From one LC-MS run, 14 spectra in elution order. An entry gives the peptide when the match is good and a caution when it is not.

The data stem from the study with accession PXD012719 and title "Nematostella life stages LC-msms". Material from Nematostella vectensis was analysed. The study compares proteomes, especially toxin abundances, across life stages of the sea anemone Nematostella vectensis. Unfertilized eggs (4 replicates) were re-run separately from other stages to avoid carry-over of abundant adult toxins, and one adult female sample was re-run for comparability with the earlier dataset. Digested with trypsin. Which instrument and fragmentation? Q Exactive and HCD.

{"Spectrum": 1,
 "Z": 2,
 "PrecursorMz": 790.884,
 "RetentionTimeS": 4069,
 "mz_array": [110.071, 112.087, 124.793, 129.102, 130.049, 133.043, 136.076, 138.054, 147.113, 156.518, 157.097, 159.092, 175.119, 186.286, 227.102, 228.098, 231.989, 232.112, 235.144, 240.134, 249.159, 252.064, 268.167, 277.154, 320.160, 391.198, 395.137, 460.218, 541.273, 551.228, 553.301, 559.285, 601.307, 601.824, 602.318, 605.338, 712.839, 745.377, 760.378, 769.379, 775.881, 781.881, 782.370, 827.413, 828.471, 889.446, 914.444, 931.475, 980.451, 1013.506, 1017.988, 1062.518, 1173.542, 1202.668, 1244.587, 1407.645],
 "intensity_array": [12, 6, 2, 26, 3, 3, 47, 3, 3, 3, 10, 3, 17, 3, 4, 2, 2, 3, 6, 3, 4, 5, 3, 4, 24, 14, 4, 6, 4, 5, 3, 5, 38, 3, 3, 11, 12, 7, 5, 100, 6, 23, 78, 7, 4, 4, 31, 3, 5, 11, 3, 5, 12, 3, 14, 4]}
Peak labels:
mz,ion
175.119,y1
601.307,y6
931.475,y9
712.839,y13^2+
157.097,b1
320.160,b2
391.198,b3
551.228,b4
827.413,y8-NH3
914.444,y9-NH3
1013.506,y10-NH3
1173.542,y11-NH3
1407.645,y13-NH3
1244.587,b11-H2O
129.102,a1
781.881,precursor-H2O^2+
782.370,precursor-NH3^2+
395.137,int(YAC[Carbamidomethyl])
112.087,R-NH3 immonium
133.043,C(cam) immonium
136.076,Y immonium
Best match: [Carbamyl]-LYAC[Carbamidomethyl]VSSRPGQSGR
Estimated confidence: 90%
Mods: carbamylation on the N-terminus and carbamidomethylation on C4; Calculated monoisotopic mass: 1579.7525 Da; From protein: 40S ribosomal protein S8 (NEMVEDRAFT_v1g195152, A7T0C1)

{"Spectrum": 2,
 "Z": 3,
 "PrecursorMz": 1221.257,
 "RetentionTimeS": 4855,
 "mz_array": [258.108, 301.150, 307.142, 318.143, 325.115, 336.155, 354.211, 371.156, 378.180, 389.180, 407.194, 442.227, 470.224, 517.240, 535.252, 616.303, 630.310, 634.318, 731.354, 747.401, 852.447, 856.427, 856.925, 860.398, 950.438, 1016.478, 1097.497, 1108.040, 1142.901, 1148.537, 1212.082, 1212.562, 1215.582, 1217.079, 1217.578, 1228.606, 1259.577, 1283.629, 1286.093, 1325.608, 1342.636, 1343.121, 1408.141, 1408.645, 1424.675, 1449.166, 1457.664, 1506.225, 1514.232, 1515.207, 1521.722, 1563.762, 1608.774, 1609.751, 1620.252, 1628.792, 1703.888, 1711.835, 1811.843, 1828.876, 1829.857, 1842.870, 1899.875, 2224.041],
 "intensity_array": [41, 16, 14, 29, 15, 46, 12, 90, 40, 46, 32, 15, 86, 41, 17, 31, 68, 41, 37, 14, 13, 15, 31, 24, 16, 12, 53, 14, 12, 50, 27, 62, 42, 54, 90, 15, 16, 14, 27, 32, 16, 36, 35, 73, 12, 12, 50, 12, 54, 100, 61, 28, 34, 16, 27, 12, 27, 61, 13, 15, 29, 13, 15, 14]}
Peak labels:
mz,ion
307.142,y2
378.180,y3
1097.497,y9
1325.608,y11
1424.675,y12
1521.722,y13
1608.774,y14
1828.876,y16
1899.875,y17
950.438,y17^2+
1217.079,y22^2+
1342.636,y24^2+
1408.141,y25^2+
1457.664,y26^2+
1514.232,y27^2+
1563.762,y28^2+
336.155,b3
407.194,b4
535.252,b5
634.318,b6
747.401,b7
1228.606,b11
1811.843,y16-NH3
1449.166,y26-NH3^2+
318.143,b3-H2O
389.180,b4-H2O
517.240,b5-H2O
616.303,b6-H2O
301.150,int(TAQ)
1217.578,y22^2+ iso1
1408.645,y25^2+ iso1
Best match: SFTAQVIVMNHPGEIHAGYSPVLDC[Carbamidomethyl]HTAHIAC[Carbamidomethyl]K via the M+1 peak
Estimated confidence: 99%
Mods: carbamidomethylation on C25 and carbamidomethylation on C32; Calculated monoisotopic mass: 3659.7436 Da

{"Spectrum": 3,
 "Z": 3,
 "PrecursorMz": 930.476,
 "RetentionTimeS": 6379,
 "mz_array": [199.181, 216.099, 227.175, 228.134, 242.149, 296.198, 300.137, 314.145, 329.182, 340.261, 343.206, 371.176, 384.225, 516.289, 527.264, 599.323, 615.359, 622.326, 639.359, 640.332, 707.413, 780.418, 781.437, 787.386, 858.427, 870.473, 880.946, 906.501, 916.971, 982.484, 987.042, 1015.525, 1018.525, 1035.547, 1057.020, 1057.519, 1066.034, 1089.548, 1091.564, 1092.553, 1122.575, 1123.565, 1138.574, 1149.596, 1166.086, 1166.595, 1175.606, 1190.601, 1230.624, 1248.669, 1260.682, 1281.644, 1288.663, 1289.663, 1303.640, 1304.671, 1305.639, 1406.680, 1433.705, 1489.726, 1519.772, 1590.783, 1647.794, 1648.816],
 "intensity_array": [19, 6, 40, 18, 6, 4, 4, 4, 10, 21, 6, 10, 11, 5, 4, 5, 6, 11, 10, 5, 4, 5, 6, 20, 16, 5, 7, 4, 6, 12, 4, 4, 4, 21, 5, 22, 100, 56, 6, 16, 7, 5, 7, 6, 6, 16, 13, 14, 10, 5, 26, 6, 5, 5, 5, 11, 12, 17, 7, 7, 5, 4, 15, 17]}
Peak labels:
mz,ion
516.289,y5
615.359,y6
1175.606,y11
1303.640,y12
1489.726,y13
1590.783,y14
1647.794,y15
880.946,y16^2+
1066.034,y20^2+
1122.575,y21^2+
1166.086,y22^2+
228.134,b2
329.182,b3
787.386,y14-NH3^2+
1057.020,y20-H2O^2+
1057.519,y20-NH3^2+
640.332,b7-NH3
1123.565,b12-NH3
1281.644,b14-NH3
216.099,int(GAS)
242.149,int(ALG)
300.137,int(PAM)
371.176,int(PAMA)
1166.595,y22^2+ iso1
Best match: LNTGASIPAMALGTWQSSKEEVGNAVR via the M+2 peak
Estimated confidence: 99%
Mods: none; Calculated monoisotopic mass: 2786.4021 Da; From protein: NADP-dependent oxidoreductase domain-containing protein (NEMVEDRAFT_v1g190239, A7SIT3)

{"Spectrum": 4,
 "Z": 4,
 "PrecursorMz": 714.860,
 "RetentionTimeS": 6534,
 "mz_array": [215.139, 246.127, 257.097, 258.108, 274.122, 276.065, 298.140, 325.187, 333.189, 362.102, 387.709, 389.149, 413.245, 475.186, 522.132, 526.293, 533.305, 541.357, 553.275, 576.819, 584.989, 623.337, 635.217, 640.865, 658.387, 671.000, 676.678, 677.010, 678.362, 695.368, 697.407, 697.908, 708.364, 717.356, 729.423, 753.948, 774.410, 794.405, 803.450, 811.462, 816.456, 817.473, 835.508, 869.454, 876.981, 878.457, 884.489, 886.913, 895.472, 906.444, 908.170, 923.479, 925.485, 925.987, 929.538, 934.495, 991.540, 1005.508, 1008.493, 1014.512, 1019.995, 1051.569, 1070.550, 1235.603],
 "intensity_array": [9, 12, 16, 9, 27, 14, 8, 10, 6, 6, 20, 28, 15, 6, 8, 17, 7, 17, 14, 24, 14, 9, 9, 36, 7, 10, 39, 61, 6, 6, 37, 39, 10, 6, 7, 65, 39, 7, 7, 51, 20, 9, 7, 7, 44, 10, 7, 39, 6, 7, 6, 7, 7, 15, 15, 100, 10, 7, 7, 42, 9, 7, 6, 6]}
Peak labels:
mz,ion
333.189,y3
533.305,y5
774.410,y8
387.709,y8^2+
1235.603,y12
553.275,y16^3+
906.444,y18^2+
1019.995,y21^2+
717.356,b8
Best match: AAGGVDVFVGGIGPDGHIAFNEPGSSLASR via the M+2 peak
Estimated confidence: 90%
Mods: none; Calculated monoisotopic mass: 2853.4046 Da; From protein: Glucosamine-6-phosphate isomerase (NEMVEDRAFT_v1g180131, A7RND1)

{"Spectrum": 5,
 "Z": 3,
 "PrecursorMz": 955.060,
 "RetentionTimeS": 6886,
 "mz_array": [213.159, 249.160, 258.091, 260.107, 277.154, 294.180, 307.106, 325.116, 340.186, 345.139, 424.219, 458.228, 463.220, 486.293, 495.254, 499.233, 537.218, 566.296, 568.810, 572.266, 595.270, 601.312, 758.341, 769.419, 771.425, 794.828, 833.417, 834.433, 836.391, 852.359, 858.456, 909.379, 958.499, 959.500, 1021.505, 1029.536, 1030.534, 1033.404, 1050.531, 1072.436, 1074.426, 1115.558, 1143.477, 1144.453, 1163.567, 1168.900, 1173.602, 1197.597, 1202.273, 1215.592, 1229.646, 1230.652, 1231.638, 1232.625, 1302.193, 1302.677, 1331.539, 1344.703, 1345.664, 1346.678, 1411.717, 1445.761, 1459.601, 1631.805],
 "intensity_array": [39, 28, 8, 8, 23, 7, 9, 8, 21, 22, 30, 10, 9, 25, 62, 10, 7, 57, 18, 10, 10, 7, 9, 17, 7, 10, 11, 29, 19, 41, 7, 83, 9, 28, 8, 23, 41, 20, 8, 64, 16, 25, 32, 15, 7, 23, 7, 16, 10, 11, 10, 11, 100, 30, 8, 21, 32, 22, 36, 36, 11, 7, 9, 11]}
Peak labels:
mz,ion
294.180,y2
595.270,y5
852.359,y7
909.379,y8
1072.436,y9
1143.477,y10
1331.539,y12
1459.601,y13
345.139,b4
458.228,b5
572.266,b6
758.341,b7
1033.404,b9
277.154,y2-NH3
260.107,int(GMA)
499.233,int(PC[Carbamidomethyl]LQ)
Best match: ASGEINWDC[Carbamidomethyl]PC[Carbamidomethyl]LQGMAYGPC[Carbamidomethyl]GDEFK via the M+1 peak
Estimated confidence: 99%
Mods: carbamidomethylation on C9, carbamidomethylation on C11 and carbamidomethylation on C20; Calculated monoisotopic mass: 2861.1554 Da; From protein: CHCH domain-containing protein (NEMVEDRAFT_v1g92546, A7RT66)

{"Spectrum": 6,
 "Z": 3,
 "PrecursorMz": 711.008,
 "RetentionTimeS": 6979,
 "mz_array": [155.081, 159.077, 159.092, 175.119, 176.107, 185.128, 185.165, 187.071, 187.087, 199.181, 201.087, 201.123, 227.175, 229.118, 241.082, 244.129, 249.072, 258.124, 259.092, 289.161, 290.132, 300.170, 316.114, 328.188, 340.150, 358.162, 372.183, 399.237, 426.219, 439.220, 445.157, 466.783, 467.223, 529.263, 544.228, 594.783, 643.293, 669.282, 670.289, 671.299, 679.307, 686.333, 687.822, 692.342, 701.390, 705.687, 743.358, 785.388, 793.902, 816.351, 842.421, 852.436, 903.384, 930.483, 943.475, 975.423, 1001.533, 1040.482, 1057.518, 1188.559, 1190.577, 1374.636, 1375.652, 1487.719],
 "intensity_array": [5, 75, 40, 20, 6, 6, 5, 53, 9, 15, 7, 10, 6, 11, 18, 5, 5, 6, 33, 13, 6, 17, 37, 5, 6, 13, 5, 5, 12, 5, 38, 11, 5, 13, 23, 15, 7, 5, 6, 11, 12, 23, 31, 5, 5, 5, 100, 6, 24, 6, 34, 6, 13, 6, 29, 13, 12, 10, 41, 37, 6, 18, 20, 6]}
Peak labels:
mz,ion
175.119,y1
289.161,y2
426.219,y3
686.333,y5
743.358,y6
372.183,y6^2+
842.421,y7
943.475,y8
1057.518,y9
529.263,y9^2+
1188.559,y10
594.783,y10^2+
1374.636,y11
687.822,y11^2+
1487.719,y12
793.902,y13^2+
187.071,b2
316.114,b3
445.157,b4
544.228,b5
643.293,b6
1040.482,y9-NH3
679.307,y11-NH3^2+
785.388,y13-NH3^2+
159.077,a2
155.081,int(GP)
201.087,int(AE)
201.123,int(TV)
229.118,int(EV)
241.082,int(EE-H2O)
259.092,int(EE)
300.170,int(LW)
328.188,int(EVV)
340.150,int(EEV-H2O)
358.162,int(EEV)
399.237,int(VLW)
159.092,W immonium
1375.652,y11 iso1
Best match: DAEEVVLWMNTVGPYHNR via the M+1 peak
Estimated confidence: 99%
Mods: none; Calculated monoisotopic mass: 2129.0000 Da; From protein: Transmembrane 9 superfamily member (NEMVEDRAFT_v1g188125, A7SCC5)

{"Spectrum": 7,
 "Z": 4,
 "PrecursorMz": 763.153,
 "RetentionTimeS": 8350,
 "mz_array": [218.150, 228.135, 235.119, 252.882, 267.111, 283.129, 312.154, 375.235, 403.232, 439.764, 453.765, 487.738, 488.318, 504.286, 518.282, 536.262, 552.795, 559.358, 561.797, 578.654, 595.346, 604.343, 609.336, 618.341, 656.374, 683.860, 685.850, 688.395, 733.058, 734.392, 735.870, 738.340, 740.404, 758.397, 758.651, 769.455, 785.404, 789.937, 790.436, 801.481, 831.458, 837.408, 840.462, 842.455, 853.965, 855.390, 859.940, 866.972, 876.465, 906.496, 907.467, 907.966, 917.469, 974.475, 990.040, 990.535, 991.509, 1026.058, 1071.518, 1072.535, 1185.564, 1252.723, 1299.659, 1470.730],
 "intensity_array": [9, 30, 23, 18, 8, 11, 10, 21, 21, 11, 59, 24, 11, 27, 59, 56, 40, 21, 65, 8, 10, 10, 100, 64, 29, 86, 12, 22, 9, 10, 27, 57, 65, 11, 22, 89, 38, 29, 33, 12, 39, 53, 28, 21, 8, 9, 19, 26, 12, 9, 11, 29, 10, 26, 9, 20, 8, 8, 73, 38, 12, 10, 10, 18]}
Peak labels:
mz,ion
218.150,y2
403.232,y4
738.340,y7
837.408,y8
974.475,y9
487.738,y9^2+
1071.518,y10
536.262,y10^2+
1185.564,y11
1470.730,y14
735.870,y14^2+
785.404,y15^2+
907.467,y17^2+
656.374,b6
769.455,b7
453.765,b8^2+
518.282,b9^2+
561.797,b10^2+
618.341,b11^2+
683.860,b12^2+
740.404,b13^2+
789.937,b14^2+
840.462,b15^2+
552.795,b10-H2O^2+
609.336,b11-H2O^2+
831.458,b15-H2O^2+
866.972,b16-H2O^2+
758.397,precursor-H2O^4+
758.651,precursor-NH3^4+
228.135,int(LN)
235.119,int(PH)
267.111,int(HE)
790.436,b14^2+ iso1
907.966,y17^2+ iso1
Best match: DRISALLHESLMLVTALNPHVGYDNAAK via the M+1 peak
Estimated confidence: 99%
Mods: none; Calculated monoisotopic mass: 3047.5862 Da; From protein: fumarate hydratase (NEMVEDRAFT_v1g237597, A7SYK1)

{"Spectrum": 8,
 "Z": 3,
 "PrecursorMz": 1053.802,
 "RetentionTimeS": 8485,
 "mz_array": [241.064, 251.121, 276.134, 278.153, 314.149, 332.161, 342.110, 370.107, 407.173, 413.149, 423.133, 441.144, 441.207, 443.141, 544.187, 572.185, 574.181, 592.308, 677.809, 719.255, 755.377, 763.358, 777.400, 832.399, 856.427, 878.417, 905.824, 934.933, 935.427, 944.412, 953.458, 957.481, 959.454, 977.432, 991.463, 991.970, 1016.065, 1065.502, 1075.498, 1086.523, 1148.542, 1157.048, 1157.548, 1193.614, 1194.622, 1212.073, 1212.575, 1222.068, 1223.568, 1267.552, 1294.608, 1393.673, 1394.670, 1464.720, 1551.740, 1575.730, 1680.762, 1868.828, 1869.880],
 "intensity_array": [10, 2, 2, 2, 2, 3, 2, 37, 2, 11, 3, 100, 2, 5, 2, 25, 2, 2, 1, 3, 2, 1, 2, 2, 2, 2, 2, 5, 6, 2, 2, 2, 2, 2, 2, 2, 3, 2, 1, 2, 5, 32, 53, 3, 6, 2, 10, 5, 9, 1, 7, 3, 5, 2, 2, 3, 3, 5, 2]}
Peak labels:
mz,ion
278.153,y2
592.308,y5
755.377,y6
856.427,y7
957.481,y8
1086.523,y9
1223.568,y10
1393.673,y12
1464.720,y13
1551.740,y14
1680.762,y15
1868.828,y17
934.933,y17^2+
991.463,y18^2+
1157.048,y21^2+
1294.608,y23^2+
241.064,b2
370.107,b3
441.144,b4
572.185,b5
719.255,b6
832.399,y15-NH3^2+
1148.542,y21-NH3^2+
1212.073,y22-H2O^2+
1212.575,y22-NH3^2+
423.133,b4-H2O
342.110,a3
413.149,a4
544.187,a5
276.134,int(FQ)
314.149,int(PSF-H2O)
332.161,int(PSF)
407.173,int(MFQ)
935.427,y17^2+ iso1
991.970,y18^2+ iso1
1157.548,y21^2+ iso1
Best match: C[Pyro-carbamidomethyl]PEAMFQPSFLGMESAGIHETTYNSIMK
Estimated confidence: 75%

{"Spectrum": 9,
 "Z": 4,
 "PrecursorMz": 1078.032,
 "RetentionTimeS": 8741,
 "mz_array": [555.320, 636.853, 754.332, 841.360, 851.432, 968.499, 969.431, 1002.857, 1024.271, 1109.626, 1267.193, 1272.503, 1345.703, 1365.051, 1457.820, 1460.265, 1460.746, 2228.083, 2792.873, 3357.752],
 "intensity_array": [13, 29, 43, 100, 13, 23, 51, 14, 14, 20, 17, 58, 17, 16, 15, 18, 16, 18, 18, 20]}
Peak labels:
mz,ion
754.332,y6
841.360,y7
969.431,y8
1272.503,y11
1109.626,b10
555.320,b10^2+
636.853,b11^2+
1460.265,b27-NH3^2+
Best match: LAQLIDRDIAYLASLETIDSGKLFSDSVGDMQSSANC[Carbamidomethyl]FR via the M+2 peak
Estimated confidence: 60%

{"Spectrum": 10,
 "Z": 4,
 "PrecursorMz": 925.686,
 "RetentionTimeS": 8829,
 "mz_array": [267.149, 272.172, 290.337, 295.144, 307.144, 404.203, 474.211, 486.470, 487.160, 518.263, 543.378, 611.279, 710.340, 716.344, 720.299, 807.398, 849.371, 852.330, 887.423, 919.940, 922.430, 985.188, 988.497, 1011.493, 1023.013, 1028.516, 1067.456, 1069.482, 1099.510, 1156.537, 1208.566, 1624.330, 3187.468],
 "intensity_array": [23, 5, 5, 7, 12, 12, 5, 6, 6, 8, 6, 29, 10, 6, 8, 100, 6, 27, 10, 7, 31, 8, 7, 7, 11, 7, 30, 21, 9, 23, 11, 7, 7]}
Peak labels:
mz,ion
611.279,y5
710.340,y6
807.398,y7
404.203,y7^2+
922.430,y8
1069.482,y9
1156.537,y10
295.144,b2
267.149,a2
Best match: FFPYYTYNILAGLDSEGKGC[Carbamidomethyl]VFSFDPVGSYER via the M+1 peak
Estimated confidence: 60%

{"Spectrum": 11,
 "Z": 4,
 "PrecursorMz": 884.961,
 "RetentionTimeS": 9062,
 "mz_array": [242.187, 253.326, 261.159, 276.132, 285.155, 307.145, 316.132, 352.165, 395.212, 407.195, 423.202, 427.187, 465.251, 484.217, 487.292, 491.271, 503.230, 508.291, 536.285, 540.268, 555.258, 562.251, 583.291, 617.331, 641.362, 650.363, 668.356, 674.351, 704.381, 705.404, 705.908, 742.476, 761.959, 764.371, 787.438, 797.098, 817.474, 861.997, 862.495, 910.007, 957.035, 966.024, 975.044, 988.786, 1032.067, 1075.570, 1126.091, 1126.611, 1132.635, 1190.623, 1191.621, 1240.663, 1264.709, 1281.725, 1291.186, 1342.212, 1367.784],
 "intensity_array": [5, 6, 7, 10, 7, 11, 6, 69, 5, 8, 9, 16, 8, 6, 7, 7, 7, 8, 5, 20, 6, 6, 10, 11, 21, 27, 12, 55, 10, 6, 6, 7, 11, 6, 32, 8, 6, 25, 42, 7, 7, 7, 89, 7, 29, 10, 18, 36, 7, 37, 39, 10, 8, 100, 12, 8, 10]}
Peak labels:
mz,ion
407.195,y3
617.331,y5
674.351,y6
787.438,y7
1281.725,y12
641.362,y12^2+
705.404,y13^2+
761.959,y14^2+
861.997,y16^2+
975.044,y18^2+
650.363,y18^3+
1032.067,y19^2+
1075.570,y20^2+
1126.091,y21^2+
1190.623,y22^2+
352.165,b3
465.251,b4
536.285,b5
1264.709,y12-NH3
817.474,y15-H2O^2+
966.024,y18-H2O^2+
704.381,b7-H2O
508.291,a5
242.187,int(LK)
261.159,int(FI)
285.155,int(GLN)
540.268,int(PEAEL)
668.356,int(PEAELK)
705.908,y13^2+ iso1
862.495,y16^2+ iso1
Best match: GFFIASVMTTVETSNPEAELKPGLNLLGPIMEK via the M+3 peak
Estimated confidence: 98%
Mods: none; Calculated monoisotopic mass: 3532.8197 Da; From protein: Rab GDP dissociation inhibitor (NEMVEDRAFT_v1g163393, A7RW44)

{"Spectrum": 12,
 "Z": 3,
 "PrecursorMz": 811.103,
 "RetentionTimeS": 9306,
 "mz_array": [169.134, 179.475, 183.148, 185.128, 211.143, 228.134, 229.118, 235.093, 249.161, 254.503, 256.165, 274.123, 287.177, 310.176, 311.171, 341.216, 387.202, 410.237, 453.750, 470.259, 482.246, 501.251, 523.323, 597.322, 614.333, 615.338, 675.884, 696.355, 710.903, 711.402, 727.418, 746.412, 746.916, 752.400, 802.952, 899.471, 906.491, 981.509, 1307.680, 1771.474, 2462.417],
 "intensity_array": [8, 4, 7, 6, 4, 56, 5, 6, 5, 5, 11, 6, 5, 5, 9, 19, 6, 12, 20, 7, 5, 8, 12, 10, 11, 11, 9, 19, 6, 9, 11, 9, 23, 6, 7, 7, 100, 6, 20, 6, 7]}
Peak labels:
mz,ion
310.176,y2
696.355,y6
906.491,y8
453.750,y8^2+
597.322,y11^2+
1307.680,y12
752.400,y14^2+
228.134,b2
341.216,b3
501.251,b4
614.333,b5
727.418,b6
183.148,int(PI-CO)
185.128,int(IA)
211.143,int(PI)
229.118,int(EV)
274.123,int(IC[Carbamidomethyl])
311.171,int(NPV)
387.202,int(IIC[Carbamidomethyl])
Best match: [Carbamyl]-AIIC[Carbamidomethyl]IISNPVNSTVPIASEVYK
Estimated confidence: 85%
Mods: carbamylation on the N-terminus and carbamidomethylation on C4; Calculated monoisotopic mass: 2430.2828 Da

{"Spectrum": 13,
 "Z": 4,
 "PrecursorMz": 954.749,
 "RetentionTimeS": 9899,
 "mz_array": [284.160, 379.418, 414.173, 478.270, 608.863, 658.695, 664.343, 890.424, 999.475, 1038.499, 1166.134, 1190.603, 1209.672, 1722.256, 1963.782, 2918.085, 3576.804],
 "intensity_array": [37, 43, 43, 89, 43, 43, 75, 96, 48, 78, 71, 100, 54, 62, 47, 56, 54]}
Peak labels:
mz,ion
478.270,y4
608.863,y11^2+
664.343,b7
890.424,b9
Best match: AAIHAEAPEFVEMSTEQEILETGIKVVDLLAPYAK via the M+3 peak
Estimated confidence: 45%
Close rivals: AAIHAEAPEFVEMSTEQ[Deamidated]EILETGIKVVDLLAPYAK via the M+2 peak [15%]
The extra dalton could be deamidation or an isotope peak.

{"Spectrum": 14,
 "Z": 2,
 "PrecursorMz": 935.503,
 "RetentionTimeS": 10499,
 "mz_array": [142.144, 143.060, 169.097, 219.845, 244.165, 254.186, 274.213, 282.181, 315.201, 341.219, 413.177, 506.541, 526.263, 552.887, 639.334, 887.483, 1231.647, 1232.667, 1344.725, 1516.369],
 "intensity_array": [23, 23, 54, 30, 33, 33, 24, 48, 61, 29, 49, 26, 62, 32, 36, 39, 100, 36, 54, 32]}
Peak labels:
mz,ion
244.165,y2
315.201,y3
1231.647,y11
1344.725,y12
413.177,b4
526.263,b5
639.334,b6
169.097,int(PA)
282.181,int(PAI)
Best match: [Carbamyl]-NSPAIIFIDEIDAIAPK
Estimated confidence: 40%